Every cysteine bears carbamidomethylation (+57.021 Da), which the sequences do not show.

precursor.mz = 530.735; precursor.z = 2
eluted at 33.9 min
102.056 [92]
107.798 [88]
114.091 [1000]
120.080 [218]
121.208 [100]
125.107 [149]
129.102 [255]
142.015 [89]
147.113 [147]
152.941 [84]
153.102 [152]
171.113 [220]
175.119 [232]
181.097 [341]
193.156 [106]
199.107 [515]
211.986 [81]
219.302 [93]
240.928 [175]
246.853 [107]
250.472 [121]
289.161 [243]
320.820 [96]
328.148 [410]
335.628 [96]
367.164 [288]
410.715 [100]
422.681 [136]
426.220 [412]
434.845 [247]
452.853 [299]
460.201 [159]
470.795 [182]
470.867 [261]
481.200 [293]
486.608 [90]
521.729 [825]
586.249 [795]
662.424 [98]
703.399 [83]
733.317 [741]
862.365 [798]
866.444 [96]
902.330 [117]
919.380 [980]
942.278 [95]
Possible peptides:
#1 [+42.0106]-VGEFCHNR	near certain, 99%
Bond coverage: 7 of 7 | Protein: Ubiquitin-like modifier-activating enzyme 1 (UBA1, P22314) | Taxon: Homo sapiens | Precursor neutral mass: 1059.455 Da
Ions assigned: 175.12 y1, 289.16 y2, 426.22 y3, 586.25 y4, 733.32 y5, 367.16 y5^2, 862.37 y6, 919.38 y7, 460.20 y7^2, 199.11 b2, 328.15 b3, 422.68 y6-18^2, 181.10 b2-18, 114.09 a1, 171.11 a2, 521.73 precursor-18^2, 102.06 immonium E, 120.08 immonium F

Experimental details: The sample comes from Homo sapiens. The proteins were cleaved with trypsin. Peptides were fragmented with HCD.